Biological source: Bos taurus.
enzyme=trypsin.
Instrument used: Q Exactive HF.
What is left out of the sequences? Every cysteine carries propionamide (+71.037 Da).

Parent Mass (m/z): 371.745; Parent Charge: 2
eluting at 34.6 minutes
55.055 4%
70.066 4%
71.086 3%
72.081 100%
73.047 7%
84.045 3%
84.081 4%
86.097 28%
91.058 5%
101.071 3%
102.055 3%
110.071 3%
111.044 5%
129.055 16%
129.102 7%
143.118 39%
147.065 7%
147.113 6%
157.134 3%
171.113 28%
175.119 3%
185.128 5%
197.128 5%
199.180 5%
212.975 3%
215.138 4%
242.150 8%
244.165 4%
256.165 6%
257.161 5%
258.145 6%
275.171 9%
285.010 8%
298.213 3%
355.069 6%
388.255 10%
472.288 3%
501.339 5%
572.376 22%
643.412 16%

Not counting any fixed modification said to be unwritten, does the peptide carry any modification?
Modifications to report: none.

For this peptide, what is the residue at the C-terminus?
Lysine (K)

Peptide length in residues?
Residue count: 7.

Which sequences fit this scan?
VAALLQK
Confidence: 99%
Other contenders: none

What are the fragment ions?
147.113: y1
275.171: y2
388.255: y3
501.339: y4
572.376: y5
643.412: y6
171.113: b2
242.150: b3
129.102: y1-H2O
257.161: y2-H2O
258.145: y2-NH3
143.118: a2
157.134: AL-CO internal
185.128: AL internal
256.165: AAL internal
298.213: ALL internal
72.081: imm(V)
84.045: imm(Q-NH3)
84.081: imm(K-NH3)
86.097: imm(L/I)
101.071: imm(Q)

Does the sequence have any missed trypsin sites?
No, none.

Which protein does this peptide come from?
Bleomycin hydrolase (BLMH, A0AAA9S1Z8), residues 24 to 30.

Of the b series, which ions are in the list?
b2 and b3.